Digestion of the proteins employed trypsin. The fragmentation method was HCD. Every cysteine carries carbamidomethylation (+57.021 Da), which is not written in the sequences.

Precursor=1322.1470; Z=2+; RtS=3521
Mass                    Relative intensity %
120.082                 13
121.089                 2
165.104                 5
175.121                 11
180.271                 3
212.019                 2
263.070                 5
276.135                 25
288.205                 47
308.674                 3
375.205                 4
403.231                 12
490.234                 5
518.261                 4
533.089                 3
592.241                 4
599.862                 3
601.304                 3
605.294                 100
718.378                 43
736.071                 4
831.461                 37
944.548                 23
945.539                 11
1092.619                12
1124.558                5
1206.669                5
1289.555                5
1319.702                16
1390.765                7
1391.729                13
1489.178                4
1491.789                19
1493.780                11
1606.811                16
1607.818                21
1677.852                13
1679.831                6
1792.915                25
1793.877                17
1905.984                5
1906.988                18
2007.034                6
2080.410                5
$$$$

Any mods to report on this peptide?
Yes, the following: oxidation on M5.

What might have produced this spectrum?
FQVDM[+15.9949]TLDADTANNFLLISDDLR
Est. probability: 99%

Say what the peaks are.
immonium F = 120.082, y1 = 175.121, internal-DM[+15.9949] = 263.070, b2 = 276.135, y2 = 288.205, b3 = 375.205, y3 = 403.231, b4 = 490.234, y4 = 518.261, y5 = 605.294, y6 = 718.378, y7 = 831.461, y8 = 944.548, y11 = 1319.702, y13 = 1491.789, y14 = 1606.811, y14 isotope = 1607.818, y15 = 1677.852, y17 = 1905.984, y18 = 2007.034